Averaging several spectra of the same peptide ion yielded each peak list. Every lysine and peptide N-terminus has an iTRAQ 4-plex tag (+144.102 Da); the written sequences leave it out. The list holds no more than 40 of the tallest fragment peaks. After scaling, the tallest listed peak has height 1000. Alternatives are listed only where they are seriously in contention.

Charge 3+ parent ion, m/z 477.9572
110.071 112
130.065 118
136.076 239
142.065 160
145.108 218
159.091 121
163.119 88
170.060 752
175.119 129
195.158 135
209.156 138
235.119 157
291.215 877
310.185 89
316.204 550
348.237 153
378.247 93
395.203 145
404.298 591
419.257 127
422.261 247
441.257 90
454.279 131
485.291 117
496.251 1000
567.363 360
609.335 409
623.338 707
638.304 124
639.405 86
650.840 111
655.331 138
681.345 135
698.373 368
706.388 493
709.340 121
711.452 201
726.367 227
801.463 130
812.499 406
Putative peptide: KVDSFYIK - 99%
Elemental formula: C60[13C]9H110N13[15N]3O16 | Calculated monoisotopic mass: 1430.8499 Da | Matched intensity: 29% | Backbone bonds with an ion: 5 of 7 | Order not fixed by the main ion series: V2-D3, S4-F5
Peak assignments:
136.076  imm(Y)
145.108  whole tag
209.156  b1(2+)
291.215  y1
316.204  b3(2+)
404.298  y2
567.363  y3
801.463  y5

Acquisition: Biological source: Plasmodium falciparum. Note that fragmentation was by HCD.